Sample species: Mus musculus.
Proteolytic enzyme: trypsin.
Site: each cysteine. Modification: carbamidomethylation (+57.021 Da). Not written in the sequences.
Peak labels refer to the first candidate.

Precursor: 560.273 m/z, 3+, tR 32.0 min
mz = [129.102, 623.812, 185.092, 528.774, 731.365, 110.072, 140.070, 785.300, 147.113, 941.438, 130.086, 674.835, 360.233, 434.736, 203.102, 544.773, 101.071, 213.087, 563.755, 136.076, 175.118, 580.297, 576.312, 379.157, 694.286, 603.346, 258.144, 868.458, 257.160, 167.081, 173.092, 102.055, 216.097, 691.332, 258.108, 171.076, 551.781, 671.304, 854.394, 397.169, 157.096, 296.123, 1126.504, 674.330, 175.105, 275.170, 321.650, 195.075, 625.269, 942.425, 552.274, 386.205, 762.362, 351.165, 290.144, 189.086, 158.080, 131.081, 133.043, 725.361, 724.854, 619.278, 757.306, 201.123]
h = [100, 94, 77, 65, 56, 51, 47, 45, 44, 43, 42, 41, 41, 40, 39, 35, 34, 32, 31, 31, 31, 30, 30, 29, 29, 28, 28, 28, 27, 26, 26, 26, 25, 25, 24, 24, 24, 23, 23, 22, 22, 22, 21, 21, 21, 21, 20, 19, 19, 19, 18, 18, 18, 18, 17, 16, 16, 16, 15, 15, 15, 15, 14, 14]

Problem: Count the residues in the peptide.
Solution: 15 residues.

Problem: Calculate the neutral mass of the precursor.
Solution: In daltons, 1677.797, from (m/z − 1.00728) × 3.

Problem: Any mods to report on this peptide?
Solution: No, none to report.

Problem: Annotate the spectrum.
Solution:
ion	m/z
imm. Q	101.071
a1	102.055
imm. H	110.072
y1-H2O	129.102
y1-NH3	130.086
imm. Y	136.076
y1	147.113
a2	203.102
b2-H2O	213.087
internal SAG	216.097
y2-H2O	257.160
y2-NH3	258.144
y2	275.170
internal SAGY	379.157
y3-NH3	386.205
y7++	434.736
y9++	544.773
y10++	580.297
y5	603.346
y11++	623.812
y12++	674.330
y13++	724.854
y13++ iso1	725.361
y7	868.458

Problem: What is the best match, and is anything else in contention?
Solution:
1) ETTTSAGYHQSIQQK: 0.99
Likely co-fragmented peptide: ATGHSGGGCISQGQSYDTDKGR [z=4] - b2 173.092, y1 175.118, y3 360.233, y5 576.312, b8 625.269, y6 691.332, b9 785.300, y7 854.394, y10 1126.504